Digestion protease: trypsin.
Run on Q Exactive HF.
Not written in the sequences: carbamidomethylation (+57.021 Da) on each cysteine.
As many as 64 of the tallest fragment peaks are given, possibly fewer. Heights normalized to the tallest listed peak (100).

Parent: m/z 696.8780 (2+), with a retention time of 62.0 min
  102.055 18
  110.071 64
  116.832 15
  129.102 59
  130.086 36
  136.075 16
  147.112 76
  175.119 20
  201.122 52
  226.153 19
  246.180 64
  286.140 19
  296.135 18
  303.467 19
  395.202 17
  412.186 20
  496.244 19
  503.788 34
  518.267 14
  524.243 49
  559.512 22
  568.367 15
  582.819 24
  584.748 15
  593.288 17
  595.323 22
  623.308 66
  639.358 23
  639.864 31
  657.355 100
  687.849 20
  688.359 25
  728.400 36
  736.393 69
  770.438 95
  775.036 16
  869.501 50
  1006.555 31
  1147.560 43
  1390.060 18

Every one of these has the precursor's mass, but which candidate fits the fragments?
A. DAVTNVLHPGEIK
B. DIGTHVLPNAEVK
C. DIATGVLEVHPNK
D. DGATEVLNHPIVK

B, DIGTHVLPNAEVK.

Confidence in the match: 99%
Ions assigned: y1+ +K = 147.112, y2+ +V = 246.180, y6+ = 657.355, y7+ +L = 770.438, y8+ +V = 869.501, y9+ +H = 1006.555, y9++ = 503.788, y11++ +GT = 582.819, y12++ +I = 639.358, b3+ +DIG = 286.140, b5+ +TH = 524.243, b6+ +V = 623.308, b7+ +L = 736.393, b11+ = 1147.560, y1-H2O+ = 129.102, y1-NH3+ = 130.086, a2+ = 201.122, a5+ = 496.244, prec-NH3++ = 688.359, int GTH = 296.135, int GTHV = 395.202, Imm-E = 102.055, Imm-H = 110.071, y12++ 13C = 639.864